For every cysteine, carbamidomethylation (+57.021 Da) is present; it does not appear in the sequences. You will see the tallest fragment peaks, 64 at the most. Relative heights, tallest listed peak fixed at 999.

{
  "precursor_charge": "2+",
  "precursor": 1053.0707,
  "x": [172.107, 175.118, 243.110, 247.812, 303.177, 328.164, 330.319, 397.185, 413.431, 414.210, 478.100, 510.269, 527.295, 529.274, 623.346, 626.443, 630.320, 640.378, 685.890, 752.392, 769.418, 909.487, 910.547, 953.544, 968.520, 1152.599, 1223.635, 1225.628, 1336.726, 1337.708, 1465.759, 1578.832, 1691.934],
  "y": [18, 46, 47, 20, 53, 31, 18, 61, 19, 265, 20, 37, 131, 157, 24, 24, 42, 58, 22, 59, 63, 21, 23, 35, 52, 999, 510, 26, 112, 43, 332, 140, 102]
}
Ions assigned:
175.12 y1
243.11 b2
303.18 y2
397.19 b3-NH3
414.21 b3
510.27 b4-NH3
527.30 b4
529.27 y4
623.35 b5-NH3
630.32 y5
640.38 b5
752.39 b6-NH3
769.42 b6
953.54 b8
968.52 y8
1152.60 y10
1223.64 y11
1336.73 y12
1465.76 y13
1578.83 y14
1691.93 y15
ID: NQK[+43.0058]LIEIAPSPQLTPEQR
Est. probability: 0.90
Molecular formula: C91H153N27O30 | Monoisotopic mass: 2104.1277 Da | Error: -0.4 ppm | Explained intensity: 92% | Bond coverage: 12 of 17 | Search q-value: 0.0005 | Order taken from the database: N1-Q2, P9-S10, P11-L13, P15-E16

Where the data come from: Sample from Pseudomonas aeruginosa BWHPSA046. Sample details: strain: PAO1; material: total cell lysate; extract: streptavidin enrichment of desthiobiotin-clicked proteins. The peptides come from proteins digested with trypsin. The mass spectrometer used for acquisition was Q Exactive Plus. Charge deconvolution was applied to those fragments whose charge was readable.